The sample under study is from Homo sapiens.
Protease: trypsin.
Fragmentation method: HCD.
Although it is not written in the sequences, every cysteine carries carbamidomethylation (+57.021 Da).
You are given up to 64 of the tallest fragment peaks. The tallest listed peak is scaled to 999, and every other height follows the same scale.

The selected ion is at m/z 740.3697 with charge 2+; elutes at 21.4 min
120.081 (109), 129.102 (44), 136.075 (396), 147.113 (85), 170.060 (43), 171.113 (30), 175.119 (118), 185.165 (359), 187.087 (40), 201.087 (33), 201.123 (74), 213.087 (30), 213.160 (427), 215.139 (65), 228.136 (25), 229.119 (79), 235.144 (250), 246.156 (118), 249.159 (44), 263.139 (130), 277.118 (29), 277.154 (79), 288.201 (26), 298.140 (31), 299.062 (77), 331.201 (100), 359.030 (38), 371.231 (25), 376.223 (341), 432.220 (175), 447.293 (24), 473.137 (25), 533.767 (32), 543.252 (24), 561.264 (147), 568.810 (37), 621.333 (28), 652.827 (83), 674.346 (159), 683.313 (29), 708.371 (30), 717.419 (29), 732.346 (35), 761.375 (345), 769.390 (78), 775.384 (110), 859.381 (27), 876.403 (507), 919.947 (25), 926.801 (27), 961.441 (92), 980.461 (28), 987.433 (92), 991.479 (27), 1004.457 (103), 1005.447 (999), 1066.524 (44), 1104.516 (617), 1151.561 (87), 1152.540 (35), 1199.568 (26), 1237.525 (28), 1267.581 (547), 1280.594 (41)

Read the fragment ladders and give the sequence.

The precursor ion (m/z 740.3697, charge 2+) has a neutral mass of 1478.725 Da.

y ions in order from the C-terminus, measured from water plus a proton (19.018):
y1 175.119: +156.101 = R
y2 246.156: +71.037 = A
y 432.220: +186.064 = a gap, perhaps W, or A + D, or E + G
y 561.264: +129.044 = E
y 674.346: +113.082 = L/I
y 761.375: +87.029 = S
y 876.403: +115.028 = D
y 1005.447: +129.044 = a gap consistent with E
y 1104.516: +99.069 = V
y 1267.581: +163.065 = Y
Interval from the last y ion to the full peptide (MH+): 212.15 = a gap, perhaps L/I + V

b ladder from the N-terminus, baseline proton = 1.007:
b2 213.160: +212.153 = a gap, perhaps L/I + V
b3 376.223: +163.063 = Y

Partial sequence: <gap 212.153>YV<gap 129.044>DSLE<gap 186.064>AR. L is written for L/I.

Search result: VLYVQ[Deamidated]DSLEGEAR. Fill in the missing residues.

The gap of 212.153 is VL, calculated 212.152.
The gap of 129.044 is Q[Deamidated], calculated 129.043.
The gap of 186.064 is GE, calculated 186.064.
The whole peptide comes to 1478.725 Da, against 1478.725 measured.

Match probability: 99%
Peak annotations: 175.119 y1 | 246.156 y2 | 432.220 y4 | 561.264 y5 | 674.346 y6 | 761.375 y7 | 876.403 y8 | 1005.447 y9 | 1104.516 y10 | 1267.581 y11 | 213.160 b2 | 376.223 b3 | 543.252 y5-H2O | 859.381 y8-NH3 | 987.433 y9-H2O | 185.165 a2 | 201.087 EA internal | 201.123 SL internal | 229.119 VQ[Deamidated] internal | 235.144 YV-CO internal | 249.159 LY-CO internal | 263.139 YV internal | 277.154 LY internal | 136.075 immonium Y